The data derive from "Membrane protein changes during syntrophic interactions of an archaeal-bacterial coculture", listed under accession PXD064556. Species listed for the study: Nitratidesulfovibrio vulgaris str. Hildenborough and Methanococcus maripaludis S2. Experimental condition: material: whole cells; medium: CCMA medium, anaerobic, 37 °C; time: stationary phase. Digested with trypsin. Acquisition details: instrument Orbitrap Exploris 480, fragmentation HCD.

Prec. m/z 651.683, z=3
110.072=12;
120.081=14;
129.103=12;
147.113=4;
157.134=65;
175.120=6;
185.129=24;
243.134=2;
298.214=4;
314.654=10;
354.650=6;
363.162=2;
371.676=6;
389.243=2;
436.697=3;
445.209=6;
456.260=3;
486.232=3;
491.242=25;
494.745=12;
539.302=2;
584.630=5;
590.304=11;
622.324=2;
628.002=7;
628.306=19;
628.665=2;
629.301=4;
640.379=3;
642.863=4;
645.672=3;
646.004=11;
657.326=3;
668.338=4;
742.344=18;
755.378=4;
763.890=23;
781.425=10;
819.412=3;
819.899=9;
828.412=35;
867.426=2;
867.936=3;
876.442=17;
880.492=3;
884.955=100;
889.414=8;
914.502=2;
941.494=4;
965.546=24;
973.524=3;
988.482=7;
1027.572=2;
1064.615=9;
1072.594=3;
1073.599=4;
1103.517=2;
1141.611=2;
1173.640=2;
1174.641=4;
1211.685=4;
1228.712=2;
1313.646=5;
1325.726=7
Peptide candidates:
- AILEGRPIDVFNHGQMR [near certain, 99%]
Mods: none
Monoisotopic mass: 1952.0050 Da
Share of listed intensity explained: 86%
Protein match: NAD-dependent epimerase/dehydratase family protein (DVU_3356, Q725R8)
Position in protein: 199-215
Organism: Nitratidesulfovibrio vulgaris
Neutral mass: 1952.027 Da
Residues whose order the peaks leave open: G5-R6, P7-I8, G14-M16
Peak labels:
mz,ion
110.072,immonium H
120.081,immonium F
157.134,a2
175.120,y1
185.129,b2
243.134,internal LE
298.214,b3
314.654,y5(2+)
363.162,y6-NH3(2+)
371.676,y6(2+)
436.697,y7-NH3(2+)
445.209,y7(2+)
456.260,internal LEGR
486.232,y8-NH3(2+)
491.242,y4
494.745,y8(2+)
590.304,y15(3+)
628.002,y16(3+)
628.306,y5
640.379,b6
645.672,parent-H2O(3+)
646.004,parent-NH3(3+)
657.326,y11(2+)
742.344,y6
755.378,y13-NH3(2+)
763.890,y13(2+)
819.412,y14-H2O(2+)
819.899,y14-NH3(2+)
828.412,y14(2+)
876.442,y15-NH3(2+)
884.955,y15(2+)
889.414,y7
941.494,y16(2+)
965.546,b9
988.482,y8
1064.615,b10
1103.517,y9
1211.685,b11
1313.646,y11
1325.726,b12
Likely interfering peptide: KTVDALDAVLEK/2 at m/z 651.37, with y1 147.113, y3 389.243, y9 973.524, y10 1072.594, y11 1173.640